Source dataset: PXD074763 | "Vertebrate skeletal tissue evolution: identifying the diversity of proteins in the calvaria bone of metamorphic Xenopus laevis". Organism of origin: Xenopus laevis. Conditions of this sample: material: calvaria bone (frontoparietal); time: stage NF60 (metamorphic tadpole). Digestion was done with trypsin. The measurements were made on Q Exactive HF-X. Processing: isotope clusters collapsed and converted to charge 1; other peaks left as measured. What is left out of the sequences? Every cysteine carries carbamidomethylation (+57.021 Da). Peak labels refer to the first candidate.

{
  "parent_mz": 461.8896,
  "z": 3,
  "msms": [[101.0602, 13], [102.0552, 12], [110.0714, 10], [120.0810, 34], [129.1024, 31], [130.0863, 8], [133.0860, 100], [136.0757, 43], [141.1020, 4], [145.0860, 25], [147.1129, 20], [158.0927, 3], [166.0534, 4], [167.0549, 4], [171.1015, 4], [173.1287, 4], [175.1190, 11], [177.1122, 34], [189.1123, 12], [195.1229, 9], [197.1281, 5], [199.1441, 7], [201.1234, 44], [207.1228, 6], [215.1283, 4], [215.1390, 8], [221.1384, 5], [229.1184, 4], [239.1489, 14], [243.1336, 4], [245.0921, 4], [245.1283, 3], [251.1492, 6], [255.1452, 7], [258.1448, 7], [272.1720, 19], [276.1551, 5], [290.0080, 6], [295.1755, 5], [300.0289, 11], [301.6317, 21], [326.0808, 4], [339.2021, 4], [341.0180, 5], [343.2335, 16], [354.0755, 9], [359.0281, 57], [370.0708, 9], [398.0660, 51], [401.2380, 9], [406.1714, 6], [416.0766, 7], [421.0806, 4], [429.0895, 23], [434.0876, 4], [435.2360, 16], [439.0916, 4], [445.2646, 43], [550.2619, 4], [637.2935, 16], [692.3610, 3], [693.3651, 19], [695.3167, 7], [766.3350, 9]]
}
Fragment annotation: immonium E (102.0552) | immonium F (120.0810) | immonium Y (136.0757) | y1-NH3 (158.0927) | y1 (175.1190) | y2-NH3 (255.1452) | y2 (272.1720) | b4 (406.1714) | y3 (435.2360) | y4 (550.2619) | y5 (637.2935) | y6 (766.3350)
Interpretation: FSNGVLESDYPR (near certain)
PTMs: none
Molecular formula: C61H90N16O21
Calculated monoisotopic mass: 1382.6466 Da
Precursor error: +0.2 ppm
Bonds covered: 7 of 11
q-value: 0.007